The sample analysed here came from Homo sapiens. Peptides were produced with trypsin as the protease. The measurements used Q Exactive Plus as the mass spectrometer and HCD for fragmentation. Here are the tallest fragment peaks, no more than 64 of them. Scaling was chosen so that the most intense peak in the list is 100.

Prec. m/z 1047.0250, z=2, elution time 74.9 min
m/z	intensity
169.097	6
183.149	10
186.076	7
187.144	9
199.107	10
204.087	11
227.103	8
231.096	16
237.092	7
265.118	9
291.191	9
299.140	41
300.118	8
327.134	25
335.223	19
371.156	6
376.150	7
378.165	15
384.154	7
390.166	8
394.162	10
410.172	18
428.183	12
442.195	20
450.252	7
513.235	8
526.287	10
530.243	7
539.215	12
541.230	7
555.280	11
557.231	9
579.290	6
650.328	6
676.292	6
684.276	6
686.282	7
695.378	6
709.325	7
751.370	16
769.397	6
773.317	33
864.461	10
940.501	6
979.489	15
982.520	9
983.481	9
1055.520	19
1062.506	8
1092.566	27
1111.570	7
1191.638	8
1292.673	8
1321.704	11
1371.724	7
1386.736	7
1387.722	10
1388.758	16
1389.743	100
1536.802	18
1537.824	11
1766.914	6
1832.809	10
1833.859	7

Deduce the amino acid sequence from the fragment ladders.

The neutral mass is 2092.035 Da for the 2+ precursor at m/z 1047.0250.

y series, read from the C-terminus, beginning at water plus a proton (19.018):
y? 335.223: +316.205 = a stretch that the mass alone does not identify
y? 450.252: +115.029 = D
y? 579.290: +129.038 = E
y? 650.328: +71.038 = A
y? 751.370: +101.042 = T
y? 864.461: +113.091 = L/I
y? 979.489: +115.028 = D
y? 1092.566: +113.077 = L/I
y? 1191.638: +99.072 = V
y? 1292.673: +101.035 = T
y? 1389.743: +97.070 = P
y? 1536.802: +147.059 = F
From the end of the y ladder to the whole peptide (MH+): 556.24 = a stretch that the mass alone does not identify

The b ions, taken from the N-terminus, build up from a proton (1.007):
b2 327.134: +326.127 = maybe Y + Y
b3 428.183: +101.049 = T
b4 557.231: +129.048 = E

Sequence with mass gaps: [326.127 Da]TEFPTVLDLTAED[316.205 Da]. L = Leu or Ile.

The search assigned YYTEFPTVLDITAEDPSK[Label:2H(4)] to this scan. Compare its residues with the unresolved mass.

326.127: YY, 326.127 by calculation
316.205: PSK[Label:2H(4)], 316.205 by calculation
Calculated mass 2092.019 Da; observed 2092.035 Da.

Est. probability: 99%
Fragment assignments:
- 199.11: PT internal
- 231.10: TE internal
- 265.12: YT internal
- 299.14: a2
- 300.12: DPS internal
- 327.13: b2
- 335.22: y3
- 376.15: YTE-H2O internal
- 378.17: TEF internal
- 394.16: YTE internal
- 410.17: b3-H2O
- 428.18: b3
- 450.25: y4
- 526.29: PTVLD internal
- 539.22: b4-H2O
- 541.23: YTEF internal
- 557.23: b4
- 579.29: y5
- 650.33: y6
- 686.28: b5-H2O
- 695.38: y13²⁺
- 751.37: y7
- 864.46: y8
- 979.49: y9
- 1092.57: y10
- 1191.64: y11
- 1292.67: y12
- 1371.72: y13-H2O
- 1389.74: y13
- 1536.80: y14
- 1766.91: y16